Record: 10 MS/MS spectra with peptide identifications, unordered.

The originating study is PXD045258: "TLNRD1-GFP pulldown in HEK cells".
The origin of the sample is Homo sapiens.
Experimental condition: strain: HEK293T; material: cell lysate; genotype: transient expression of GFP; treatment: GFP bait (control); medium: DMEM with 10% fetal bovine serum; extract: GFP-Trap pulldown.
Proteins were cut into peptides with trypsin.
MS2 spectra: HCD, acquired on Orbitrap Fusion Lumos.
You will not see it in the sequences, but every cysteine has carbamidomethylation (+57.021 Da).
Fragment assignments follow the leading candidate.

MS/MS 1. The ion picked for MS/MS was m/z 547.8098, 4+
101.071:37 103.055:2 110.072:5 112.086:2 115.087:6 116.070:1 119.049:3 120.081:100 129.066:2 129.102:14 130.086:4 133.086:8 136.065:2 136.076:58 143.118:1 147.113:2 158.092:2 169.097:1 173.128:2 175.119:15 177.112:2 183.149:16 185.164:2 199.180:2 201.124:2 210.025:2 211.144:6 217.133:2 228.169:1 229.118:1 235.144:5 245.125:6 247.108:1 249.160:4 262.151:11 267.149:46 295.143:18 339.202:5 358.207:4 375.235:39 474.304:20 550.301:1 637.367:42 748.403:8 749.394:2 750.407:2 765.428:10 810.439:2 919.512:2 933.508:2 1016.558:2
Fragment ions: y1 175.119, y2 262.151, y3 375.235, y4 474.304, y5 637.367, y6 765.428, b2 295.143, y1-NH3 158.092, y2-NH3 245.125, y3-NH3 358.207, y6-NH3 748.403, b8-H2O 919.512, a2 267.149, internal LS-CO 173.128, internal IP-CO 183.149, internal LS 201.124, internal IP 211.144, internal PIQ 339.202, imm(Q) 101.071, imm(R-NH3) 112.086, imm(F) 120.081, imm(Y) 136.076
Hits:
1. FFSDKIAKYIPIQYVLSR [90%]

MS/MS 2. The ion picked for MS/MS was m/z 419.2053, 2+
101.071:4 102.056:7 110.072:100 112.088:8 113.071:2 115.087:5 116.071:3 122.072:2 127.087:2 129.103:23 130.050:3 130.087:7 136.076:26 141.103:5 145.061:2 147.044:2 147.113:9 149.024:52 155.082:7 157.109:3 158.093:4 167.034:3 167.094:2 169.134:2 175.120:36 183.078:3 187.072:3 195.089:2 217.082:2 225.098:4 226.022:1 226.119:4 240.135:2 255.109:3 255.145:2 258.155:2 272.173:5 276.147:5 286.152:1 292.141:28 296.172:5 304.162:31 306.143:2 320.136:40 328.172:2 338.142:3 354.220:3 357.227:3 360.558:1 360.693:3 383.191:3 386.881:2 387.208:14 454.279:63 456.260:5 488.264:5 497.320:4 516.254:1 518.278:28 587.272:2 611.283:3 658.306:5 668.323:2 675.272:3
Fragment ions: y1 175.120, y4 518.278, y5²⁺ 328.172, b2 183.078, b3 320.136, b5 516.254, y1-H2O 157.109, y1-NH3 158.093, y2-CH4SO 258.155, y3-CH4SO 357.227, y4-CH4SO 454.279, y5-CH4SO²⁺ 296.172, a2 155.082, a3 292.141, a5 488.264, parent-CH4SO²⁺ 387.208, imm(Q) 101.071, imm(H) 110.072, imm(R-NH3) 112.088
Hits:
1. [Gln->pyro-Glu]-QAHPVM[Oxidation]R [90%]

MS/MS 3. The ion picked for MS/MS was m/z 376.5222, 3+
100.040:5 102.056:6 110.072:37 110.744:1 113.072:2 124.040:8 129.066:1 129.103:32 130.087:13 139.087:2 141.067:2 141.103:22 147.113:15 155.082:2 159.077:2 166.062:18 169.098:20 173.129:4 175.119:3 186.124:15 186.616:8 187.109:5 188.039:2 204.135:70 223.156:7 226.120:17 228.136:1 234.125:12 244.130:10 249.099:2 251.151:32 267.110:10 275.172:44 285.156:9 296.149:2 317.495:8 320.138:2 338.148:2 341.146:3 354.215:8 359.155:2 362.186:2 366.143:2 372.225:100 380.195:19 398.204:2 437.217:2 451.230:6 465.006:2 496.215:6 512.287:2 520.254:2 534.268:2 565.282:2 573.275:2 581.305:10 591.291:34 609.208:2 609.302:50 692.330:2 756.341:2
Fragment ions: y1 147.113, y2 204.135, y3 275.172, y4 372.225, y4²⁺ 186.616, b2 251.151, b3 380.195, b4 451.230, b4²⁺ 226.120, b6 609.302, b7 756.341, y1-H2O 129.103, y1-NH3 130.087, y2-H2O 186.124, y2-NH3 187.109, y4-H2O 354.215, y6-CH4SO 512.287, b3-H2O 362.186, b5-H2O 534.268, b6-H2O 591.291, b6-H2O²⁺ 296.149, a2 223.156, a6 581.305, internal AG 129.066, internal TG-H2O 141.067, internal PA-CO 141.103, internal TG 159.077, internal PA 169.098, internal HE-H2O 249.099, internal HE 267.110, internal HEA-H2O 320.138, internal HEA 338.148, internal EATG 359.155, imm(E) 102.056, imm(H) 110.072
Hits:
1. IHEATGM[Oxidation]PAGK [99%]

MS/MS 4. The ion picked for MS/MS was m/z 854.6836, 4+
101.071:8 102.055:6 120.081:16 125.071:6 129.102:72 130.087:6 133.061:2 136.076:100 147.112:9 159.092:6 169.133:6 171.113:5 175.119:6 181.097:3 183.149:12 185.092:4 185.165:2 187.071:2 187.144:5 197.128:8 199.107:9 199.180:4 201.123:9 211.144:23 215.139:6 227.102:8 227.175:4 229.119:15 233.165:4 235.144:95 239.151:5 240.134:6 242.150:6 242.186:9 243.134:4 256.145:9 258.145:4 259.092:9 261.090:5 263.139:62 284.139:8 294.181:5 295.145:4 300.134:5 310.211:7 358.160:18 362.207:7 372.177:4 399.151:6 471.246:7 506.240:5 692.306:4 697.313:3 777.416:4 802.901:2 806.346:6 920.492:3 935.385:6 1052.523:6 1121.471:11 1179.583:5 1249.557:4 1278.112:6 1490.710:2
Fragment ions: y1 147.112, y4 506.240, y6 692.306, y7 806.346, y8 935.385, y9 1121.471, y10 1249.557, y12 1490.710, y22²⁺ 1278.112, b2 263.139, b3 362.207, y1-H2O 129.102, y1-NH3 130.087, y2-NH3 258.145, b8-NH3²⁺ 471.246, a2 235.144, internal PT-CO 171.113, internal PT-H2O 181.097, internal EG 187.071, internal PT 199.107, internal IL-CO 199.180, internal VE-CO 201.123, internal EL-CO 215.139, internal PE 227.102, internal IL 227.175, internal VE 229.119, internal LQ 242.150, internal LK 242.186, internal EL 243.134, internal EE 259.092, internal VEE 358.160, internal EEL 372.177, internal PEGD 399.151, imm(Q) 101.071, imm(E) 102.055, imm(Y) 136.076, imm(W) 159.092
Hits:
1. VYVEELKPTPEGDLEILLQKWENGECAQK [90%]

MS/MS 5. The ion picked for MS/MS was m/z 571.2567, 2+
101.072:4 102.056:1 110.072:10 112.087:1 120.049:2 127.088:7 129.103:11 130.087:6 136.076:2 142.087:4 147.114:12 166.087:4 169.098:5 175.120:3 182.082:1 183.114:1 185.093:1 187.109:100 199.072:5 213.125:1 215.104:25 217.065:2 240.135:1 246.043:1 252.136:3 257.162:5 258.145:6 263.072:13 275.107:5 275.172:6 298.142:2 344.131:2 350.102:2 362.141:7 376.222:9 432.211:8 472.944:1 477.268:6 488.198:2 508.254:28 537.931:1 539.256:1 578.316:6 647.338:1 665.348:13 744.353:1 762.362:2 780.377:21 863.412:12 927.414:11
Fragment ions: y1 147.114, y2 275.172, y3 376.222, y4 477.268, y5 578.316, y6 665.348, y7 780.377, y8 927.414, b2 215.104, b3 362.141, y1-H2O 129.103, y1-NH3 130.087, y2-H2O 257.162, y2-NH3 258.145, y6-H2O 647.338, y7-H2O 762.362, y8-CH4SO 863.412, b3-CH4SO 298.142, b3-H2O 344.131, a2 187.109, parent-CH4SO²⁺ 539.256, internal M[Oxidation]D 263.072, internal M[Oxidation]DS 350.102, internal TTTQ 432.211, imm(Q) 101.072
Hits:
1. DVM[Oxidation]DSTTTQK [99%]

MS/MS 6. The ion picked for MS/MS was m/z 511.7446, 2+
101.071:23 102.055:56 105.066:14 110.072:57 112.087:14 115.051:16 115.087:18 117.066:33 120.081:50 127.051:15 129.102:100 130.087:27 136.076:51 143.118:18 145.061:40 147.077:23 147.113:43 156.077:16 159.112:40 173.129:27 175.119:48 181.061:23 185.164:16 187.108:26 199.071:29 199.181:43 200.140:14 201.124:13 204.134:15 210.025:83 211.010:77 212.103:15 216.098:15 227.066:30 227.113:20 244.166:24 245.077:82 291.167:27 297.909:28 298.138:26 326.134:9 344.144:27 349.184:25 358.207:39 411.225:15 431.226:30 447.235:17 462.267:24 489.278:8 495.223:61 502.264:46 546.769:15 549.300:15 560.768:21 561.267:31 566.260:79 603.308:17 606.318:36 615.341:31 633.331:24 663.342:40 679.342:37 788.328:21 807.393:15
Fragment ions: y1 147.113, y2 204.134, y3 291.167, y5 495.223, y6 566.260, y7 679.342, b2 245.077, b3 344.144, y1-H2O 129.102, y1-NH3 130.087, y2-NH3 187.108, y5-CH4SO 431.226, y6-CH4SO 502.264, b2-H2O 227.066, b3-H2O 326.134, a1 102.055
Hits:
1. EDVLAGM[Oxidation]SGK [99%]

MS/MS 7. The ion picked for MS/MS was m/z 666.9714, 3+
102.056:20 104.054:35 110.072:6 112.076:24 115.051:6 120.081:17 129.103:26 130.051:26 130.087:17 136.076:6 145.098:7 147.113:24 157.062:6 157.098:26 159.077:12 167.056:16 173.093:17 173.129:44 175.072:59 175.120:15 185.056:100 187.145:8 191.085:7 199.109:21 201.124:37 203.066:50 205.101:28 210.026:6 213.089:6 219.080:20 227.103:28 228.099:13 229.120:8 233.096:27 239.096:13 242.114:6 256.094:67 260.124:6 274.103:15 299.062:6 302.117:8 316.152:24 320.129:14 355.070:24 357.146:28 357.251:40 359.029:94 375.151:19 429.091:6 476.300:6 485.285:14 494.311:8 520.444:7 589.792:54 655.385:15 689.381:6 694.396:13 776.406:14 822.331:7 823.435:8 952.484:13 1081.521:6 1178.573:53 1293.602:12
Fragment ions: y1 147.113, y3 357.251, y4 494.311, y6 694.396, y7 823.435, y8 952.484, y9 1081.521, y10 1178.573, y10²⁺ 589.792, y11 1293.602, b2 203.066, b3 274.103, b4 375.151, y1-H2O 129.103, y1-NH3 130.087, y4-H2O 476.300, b2-H2O 185.056, b3-H2O 256.094, b4-H2O 357.146, a2 175.072, internal AT-CO 145.098, internal SA 159.077, internal AT 173.093, internal SL-CO 173.129, internal MS-CO 191.085, internal PE-CO 199.109, internal SL 201.124, internal TM-CO 205.101, internal DP 213.089, internal MS 219.080, internal PE 227.103, internal LD 229.120, internal TM 233.096, internal SAT-H2O 242.114, internal SAT 260.124, internal TMS-H2O 302.117, internal SLD 316.152, internal TMS 320.129, imm(E) 102.056, imm(M) 104.054, imm(H) 110.072
Hits:
1. DSATMSLDPEEEAEHPIK [99%]

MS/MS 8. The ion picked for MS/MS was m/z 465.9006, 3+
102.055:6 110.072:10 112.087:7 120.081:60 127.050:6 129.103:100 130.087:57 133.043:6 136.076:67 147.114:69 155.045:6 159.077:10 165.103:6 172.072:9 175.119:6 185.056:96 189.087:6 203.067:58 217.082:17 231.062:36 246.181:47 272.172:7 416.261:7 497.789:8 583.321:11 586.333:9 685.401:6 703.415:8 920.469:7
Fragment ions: y1 147.114, y2 246.181, y6 703.415, y7²⁺ 416.261, y8²⁺ 497.789, y10²⁺ 583.321, b2 231.062, y1-H2O 129.103, y1-NH3 130.087, y6-H2O 685.401, a2 203.067, internal GN 172.072, imm(E) 102.055, imm(R-NH3) 112.087, imm(Y) 136.076
Hits:
1. DDGNYKTRAEVK [99%]

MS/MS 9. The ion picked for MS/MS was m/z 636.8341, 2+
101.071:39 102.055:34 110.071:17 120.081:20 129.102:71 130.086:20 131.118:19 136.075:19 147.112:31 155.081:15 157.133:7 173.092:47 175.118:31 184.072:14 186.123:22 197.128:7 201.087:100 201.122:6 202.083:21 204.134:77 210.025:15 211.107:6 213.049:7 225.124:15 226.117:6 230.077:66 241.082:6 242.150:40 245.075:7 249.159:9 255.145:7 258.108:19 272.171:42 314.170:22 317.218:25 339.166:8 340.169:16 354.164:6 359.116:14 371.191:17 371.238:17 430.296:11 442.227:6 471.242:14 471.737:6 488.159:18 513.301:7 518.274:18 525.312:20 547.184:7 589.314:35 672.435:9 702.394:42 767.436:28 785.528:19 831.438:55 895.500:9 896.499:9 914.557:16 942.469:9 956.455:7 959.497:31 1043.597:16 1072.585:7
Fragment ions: y1 175.118, y2 272.171, y3 371.238, y4 518.274, y5 589.314, y6 702.394, y7 831.438, y8 959.497, y9 1072.585, b2 201.087, b3 314.170, b4 442.227, y2-NH3 255.145, y5-CH4SO 525.312, y7-CH4SO 767.436, y8-CH4SO 895.500, y8-NH3 942.469, y8-H2O²⁺ 471.242, y8-NH3²⁺ 471.737, a2 173.092, internal EIQ 371.191, imm(Q) 101.071, imm(E) 102.055, y8-CH4SO+i 896.499
Hits:
1. AEIQELAM[Oxidation]VPR [99%]

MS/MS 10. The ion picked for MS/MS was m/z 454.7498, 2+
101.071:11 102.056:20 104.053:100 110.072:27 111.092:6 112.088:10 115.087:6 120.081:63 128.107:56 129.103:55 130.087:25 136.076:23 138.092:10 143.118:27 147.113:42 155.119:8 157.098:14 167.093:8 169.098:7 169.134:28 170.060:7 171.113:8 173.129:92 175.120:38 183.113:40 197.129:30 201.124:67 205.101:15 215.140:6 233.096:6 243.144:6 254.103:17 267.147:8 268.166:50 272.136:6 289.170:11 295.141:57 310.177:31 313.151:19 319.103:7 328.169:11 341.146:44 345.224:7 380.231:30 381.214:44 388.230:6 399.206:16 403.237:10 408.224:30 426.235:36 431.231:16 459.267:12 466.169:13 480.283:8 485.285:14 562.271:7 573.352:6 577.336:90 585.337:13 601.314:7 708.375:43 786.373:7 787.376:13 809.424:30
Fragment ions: y1 147.113, y2 310.177, y3 381.214, y4 480.283, y5 577.336, y5²⁺ 289.170, y6 708.375, y7 809.424, b2 201.124, y1-H2O 129.103, y1-NH3 130.087, b2-H2O 183.113, a2 173.129, internal VA-CO 143.118, internal PV-CO 169.134, internal VA 171.113, internal PV 197.129, internal TM-CO 205.101, internal TM 233.096, internal PVA 268.166, internal MPV 328.169, internal MPVA 399.206, internal PVAY 431.231, imm(M) 104.053, imm(Y) 136.076
Hits:
1. VTMPVAYK [99%]